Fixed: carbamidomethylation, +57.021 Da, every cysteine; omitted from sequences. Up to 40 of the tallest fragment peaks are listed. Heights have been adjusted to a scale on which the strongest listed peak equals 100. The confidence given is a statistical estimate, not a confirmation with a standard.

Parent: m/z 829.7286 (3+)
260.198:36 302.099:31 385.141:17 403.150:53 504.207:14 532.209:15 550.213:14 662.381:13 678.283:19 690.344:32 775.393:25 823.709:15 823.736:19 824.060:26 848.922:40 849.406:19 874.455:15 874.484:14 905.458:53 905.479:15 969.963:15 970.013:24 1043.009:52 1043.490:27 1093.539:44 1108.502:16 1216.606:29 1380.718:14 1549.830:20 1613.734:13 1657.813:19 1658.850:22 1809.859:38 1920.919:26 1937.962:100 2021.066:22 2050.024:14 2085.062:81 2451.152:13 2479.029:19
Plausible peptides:
1) DGETFQLM(+15.99)GLYGREPDLSSDIK (99%)
Formula: C107H167N27O39S; Calculated mass: 2486.1635 Da; Precursor mass error: +0.2 ppm; Intensity explained: 72%; Order taken from the database: D1-E3, G9-L10, G12-E14, P15-D16, S18-D20, I21-K22
Interpreted peaks: 260.198 is y2, 662.381 is y6, 874.455 is y8, 1216.606 is y11, 690.344 is y12^2, 775.393 is y14^2, 848.922 is y15^2, 905.458 is y16^2, 1937.962 is y17, 2085.062 is y18, 1043.009 is y18^2, 1093.539 is y19^2, 302.099 is b3, 403.150 is b4, 550.213 is b5, 678.283 is b6, 1108.502 is b10, 1613.734 is b14, 969.963 is b17^2, 1920.919 is y17-NH3, 385.141 is b4-H2O, 532.209 is b5-H2O, 823.736 is precursor-H2O^3, 824.060 is precursor-NH3^3

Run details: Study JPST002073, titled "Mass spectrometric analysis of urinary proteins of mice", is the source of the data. The sample is from Mus musculus. Recorded for this sample: material: urine. Digestion enzyme: trypsin. The measurements were made on TripleTOF 5600.